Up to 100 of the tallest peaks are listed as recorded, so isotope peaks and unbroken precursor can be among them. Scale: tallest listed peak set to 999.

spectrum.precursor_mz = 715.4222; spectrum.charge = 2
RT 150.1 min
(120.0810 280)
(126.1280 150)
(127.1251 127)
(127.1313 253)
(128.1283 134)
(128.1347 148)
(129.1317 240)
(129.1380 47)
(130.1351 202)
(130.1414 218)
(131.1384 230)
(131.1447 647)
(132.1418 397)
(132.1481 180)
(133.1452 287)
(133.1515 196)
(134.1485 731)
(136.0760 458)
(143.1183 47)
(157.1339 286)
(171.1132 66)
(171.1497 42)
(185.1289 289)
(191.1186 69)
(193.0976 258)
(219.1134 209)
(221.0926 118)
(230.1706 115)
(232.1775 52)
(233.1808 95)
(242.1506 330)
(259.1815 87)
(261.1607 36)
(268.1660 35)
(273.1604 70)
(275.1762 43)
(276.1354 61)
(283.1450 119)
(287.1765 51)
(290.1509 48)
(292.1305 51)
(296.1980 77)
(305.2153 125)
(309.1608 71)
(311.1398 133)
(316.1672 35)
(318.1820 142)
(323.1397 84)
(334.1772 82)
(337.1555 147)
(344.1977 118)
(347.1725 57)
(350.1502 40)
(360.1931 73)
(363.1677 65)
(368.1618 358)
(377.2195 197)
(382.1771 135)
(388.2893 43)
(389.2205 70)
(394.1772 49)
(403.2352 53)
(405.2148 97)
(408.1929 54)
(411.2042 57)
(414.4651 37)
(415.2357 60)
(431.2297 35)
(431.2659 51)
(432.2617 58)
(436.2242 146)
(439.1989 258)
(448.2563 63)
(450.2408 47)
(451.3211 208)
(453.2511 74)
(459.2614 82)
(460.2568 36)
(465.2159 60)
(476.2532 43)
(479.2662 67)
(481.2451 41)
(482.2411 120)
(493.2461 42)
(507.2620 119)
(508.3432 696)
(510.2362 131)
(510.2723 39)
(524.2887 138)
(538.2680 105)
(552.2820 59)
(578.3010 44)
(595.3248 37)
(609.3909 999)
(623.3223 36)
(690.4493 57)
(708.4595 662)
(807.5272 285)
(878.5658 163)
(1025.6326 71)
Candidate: ALGYFAVVTGK[TMTpro]
Conf.: 0.99
Precursor mass error: -0.2 ppm | Bonds covered: 9 of 10 | Stretches of unproven order: A1-L2
Peak annotations: y(1) 451.3211, y(2) 508.3432, y(3) 609.3909, y(4) 708.4595, y(5) 807.5272, y(6) 878.5658, y(7) 1025.6326, b(2) 185.1289, b(3) 242.1506, b(4) 405.2148, b(5) 552.2820, b(6) 623.3223, y(4)-H2O 690.4493, a(2) 157.1339, a(4) 377.2195, a(5) 524.2887, a(6) 595.3248, internal-LG-CO 143.1183, internal-LG 171.1132, internal-FA-CO 191.1186, internal-GY-CO 193.0976, internal-FA 219.1134, internal-GY 221.0926, internal-YF-CO 283.1450, internal-YF 311.1398, internal-FAV 318.1820, internal-LGY 334.1772, internal-GYF 368.1618, internal-YFA 382.1771, internal-GYFA 439.1989, internal-LGYF 481.2451, imm F 120.0810, imm Y 136.0760, cleaved tag 305.2153, reporter ion 126.1280, reporter ion 127.1251, reporter ion 127.1313, reporter ion 128.1283, reporter ion 128.1347, reporter ion 129.1317, reporter ion 129.1380, reporter ion 130.1351, reporter ion 130.1414, reporter ion 131.1384, reporter ion 131.1447, reporter ion 132.1418, reporter ion 132.1481, reporter ion 133.1452, reporter ion 133.1515, reporter ion 134.1485

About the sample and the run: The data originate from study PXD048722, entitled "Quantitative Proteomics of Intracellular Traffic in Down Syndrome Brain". Sampled organism(s): Mus musculus. Sample details: strain: Ts65Dn x B6C3F1 offspring; material: cerebral cortex synaptic fraction; extract: Triton-insoluble synaptic fraction. Proteins were subjected to digestion with trypsin. Instrument for these spectra: Orbitrap Fusion.